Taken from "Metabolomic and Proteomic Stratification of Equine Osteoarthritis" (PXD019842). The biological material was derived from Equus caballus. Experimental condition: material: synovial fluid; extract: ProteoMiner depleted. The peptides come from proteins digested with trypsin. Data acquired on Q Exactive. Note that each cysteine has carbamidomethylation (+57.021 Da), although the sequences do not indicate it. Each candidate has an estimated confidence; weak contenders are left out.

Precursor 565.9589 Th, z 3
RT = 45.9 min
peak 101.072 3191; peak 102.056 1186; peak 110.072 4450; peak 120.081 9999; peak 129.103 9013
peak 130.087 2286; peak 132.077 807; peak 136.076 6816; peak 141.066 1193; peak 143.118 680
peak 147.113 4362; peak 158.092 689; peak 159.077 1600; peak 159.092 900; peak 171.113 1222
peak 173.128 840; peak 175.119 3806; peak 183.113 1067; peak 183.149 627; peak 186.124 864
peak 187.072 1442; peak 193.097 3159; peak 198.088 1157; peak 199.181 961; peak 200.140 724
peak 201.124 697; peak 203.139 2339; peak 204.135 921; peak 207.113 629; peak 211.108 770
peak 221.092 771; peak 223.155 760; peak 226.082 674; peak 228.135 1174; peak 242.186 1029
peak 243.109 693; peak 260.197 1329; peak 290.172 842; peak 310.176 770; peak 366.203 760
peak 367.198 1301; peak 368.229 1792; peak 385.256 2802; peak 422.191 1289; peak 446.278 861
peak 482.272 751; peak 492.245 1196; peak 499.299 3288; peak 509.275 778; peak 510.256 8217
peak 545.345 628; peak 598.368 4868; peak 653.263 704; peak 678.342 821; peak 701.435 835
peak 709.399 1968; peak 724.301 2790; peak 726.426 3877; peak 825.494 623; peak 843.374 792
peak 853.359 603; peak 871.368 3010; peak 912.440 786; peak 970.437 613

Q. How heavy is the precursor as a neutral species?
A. 1694.855 Da; that is (m/z − 1.00728) times 3.

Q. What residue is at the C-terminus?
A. R, that is, arginine.

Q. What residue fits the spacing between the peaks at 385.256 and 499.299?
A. Measured gap 114.043 versus residue mass 114.043: a match to asparagine (N).

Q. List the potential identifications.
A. GQQHSDAFVQVNPLR, 99%

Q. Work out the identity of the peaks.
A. 101.072: imm(Q); 110.072: imm(H); 120.081: imm(F); 158.092: a2; 175.119: y1; 368.229: y3-NH3; 385.256: y3; 482.272: y4-NH3; 499.299: y4; 598.368: y5; 653.263: b6; 709.399: y6-NH3; 724.301: b7; 726.426: y6; 825.494: y7; 843.374: a8; 853.359: b8-H2O; 871.368: b8; 970.437: b9

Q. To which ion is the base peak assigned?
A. The ion observed at m/z 120.081 is imm(F). It represents the immonium ion of phenylalanine.

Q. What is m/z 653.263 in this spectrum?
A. Ion: b6. m/z: 653.263. Corresponds to the first 6 residues (GQQHSD), charge 1+.

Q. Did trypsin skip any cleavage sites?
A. There are none.